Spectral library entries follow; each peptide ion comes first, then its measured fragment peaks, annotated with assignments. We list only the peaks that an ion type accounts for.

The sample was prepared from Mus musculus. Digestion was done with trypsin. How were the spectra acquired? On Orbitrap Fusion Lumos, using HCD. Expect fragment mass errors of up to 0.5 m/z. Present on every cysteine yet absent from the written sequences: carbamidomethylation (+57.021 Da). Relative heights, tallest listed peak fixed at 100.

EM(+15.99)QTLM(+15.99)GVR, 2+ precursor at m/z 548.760
175.15	48	y1
259.09	64	b2-H2O
277.09	31	b2
331.20	80	y3
387.12	23	b3-H2O
410.92	19	y7++
478.23	87	y4
479.22	21	y4 M+1
488.17	41	b4-H2O
539.70	14	precursor-H2O++
591.29	73	y5
592.27	26	y5 M+1
601.25	15	b5-H2O
692.37	89	y6
693.34	37	y6 M+1
803.38	22	y7-NH3
804.40	12	y7-NH3 M+1
806.34	37	b7-NH3
807.38	14	b7-NH3 M+1
820.39	100	y7
821.39	57	y7 M+1
Confidence in the match: 0.99

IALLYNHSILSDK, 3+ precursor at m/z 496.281
129.17	6	y1-H2O
136.09	8	imm(Y)
147.15	11	y1
157.12	46	a2
185.12	51	b2
262.12	5	y2
298.22	15	b3
349.15	11	y3
400.20	5	y7++
457.20	8	y8++ or b8++
462.18	7	y4
530.22	8	y9-NH3++ or y9-H2O++
538.77	42	y9++
575.29	3	y5
586.26	4	y10-H2O++
595.25	50	y10++
642.81	6	y11-H2O++
651.80	100	y11++
687.35	83	y12++
799.41	16	y7
800.30	6	y7 M+1
913.33	15	y8
914.37	8	y8 M+1
1025.48	3	b9
1076.51	19	y9
1077.45	10	y9 M+1
1189.56	5	y10
Confidence in the match: 0.99

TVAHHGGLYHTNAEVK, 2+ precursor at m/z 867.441
147.11	17	y1
246.24	20	y2
375.22	13	y3
381.19	17	a4
409.23	51	b4
446.22	9	y4
518.27	17	a5
546.30	32	b5
560.21	15	y5
603.41	12	b6
661.24	16	y6
663.31	10	y12++
731.90	12	y13++
744.75	10	b14++
773.23	12	b8
794.84	45	b15++
798.44	11	y7
858.91	100	precursor-H2O++
936.40	13	b9
961.53	12	y8
1188.56	18	y11
1325.54	17	y12
Confidence in the match: 0.99

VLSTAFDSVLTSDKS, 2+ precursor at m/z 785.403
185.16	50	a2
213.15	42	b2
272.12	100	a3
300.14	27	b3
454.19	17	b5-H2O
472.17	14	b5
537.23	14	y5
650.34	15	y6
732.37	29	y7-NH3
732.88	14	b14++
836.40	18	y8
902.36	12	b9-H2O
951.28	18	y9
1098.48	33	y10
1169.48	16	y11
1270.54	91	y12
1271.54	76	y12 M+1
1357.57	44	y13
Confidence in the match: 0.99